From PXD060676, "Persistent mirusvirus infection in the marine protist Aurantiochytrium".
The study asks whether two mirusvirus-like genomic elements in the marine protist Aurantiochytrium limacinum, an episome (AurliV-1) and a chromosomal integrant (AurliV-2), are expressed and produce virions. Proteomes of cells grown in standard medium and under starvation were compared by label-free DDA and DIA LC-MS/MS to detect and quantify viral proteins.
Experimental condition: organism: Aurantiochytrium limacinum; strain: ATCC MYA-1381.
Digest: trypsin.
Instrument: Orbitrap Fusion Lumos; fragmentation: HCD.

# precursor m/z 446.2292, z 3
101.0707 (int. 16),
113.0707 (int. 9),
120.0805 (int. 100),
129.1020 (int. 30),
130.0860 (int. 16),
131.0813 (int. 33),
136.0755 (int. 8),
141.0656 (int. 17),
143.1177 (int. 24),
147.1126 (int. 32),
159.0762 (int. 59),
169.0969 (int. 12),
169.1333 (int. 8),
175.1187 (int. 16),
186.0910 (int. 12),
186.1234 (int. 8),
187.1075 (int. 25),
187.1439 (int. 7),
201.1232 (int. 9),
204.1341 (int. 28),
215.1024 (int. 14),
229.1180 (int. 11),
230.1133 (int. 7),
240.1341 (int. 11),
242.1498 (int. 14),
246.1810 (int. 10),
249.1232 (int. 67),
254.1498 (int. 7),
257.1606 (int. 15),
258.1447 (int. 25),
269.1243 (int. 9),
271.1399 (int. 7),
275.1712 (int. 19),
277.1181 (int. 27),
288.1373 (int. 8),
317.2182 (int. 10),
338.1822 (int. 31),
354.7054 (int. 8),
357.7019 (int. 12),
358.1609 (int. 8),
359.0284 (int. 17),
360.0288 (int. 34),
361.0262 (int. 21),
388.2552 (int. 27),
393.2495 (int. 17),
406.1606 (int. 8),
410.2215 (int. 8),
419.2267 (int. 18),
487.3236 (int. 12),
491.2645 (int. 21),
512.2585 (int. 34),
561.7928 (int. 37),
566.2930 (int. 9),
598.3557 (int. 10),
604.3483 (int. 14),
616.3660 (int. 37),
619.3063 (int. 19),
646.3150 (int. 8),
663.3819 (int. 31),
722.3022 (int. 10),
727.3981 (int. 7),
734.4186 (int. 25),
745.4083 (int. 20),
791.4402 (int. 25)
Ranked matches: {"VDVGEEK(me)VEYR": "likely", "VDVGEE(me)KVEYR": "long shot"}
Observed mass: 1335.666 Da
Fragment assignments (top candidate):
y1 175.1187
y2 338.1822
y4 566.2930
y5++ 354.7054
y6++ 419.2267
y8++ 512.2585
y9++ 561.7928
y10++ 619.3063
b2 215.1024
y6-H2O++ 410.2215
a2 187.1075
imm(Y) 136.0755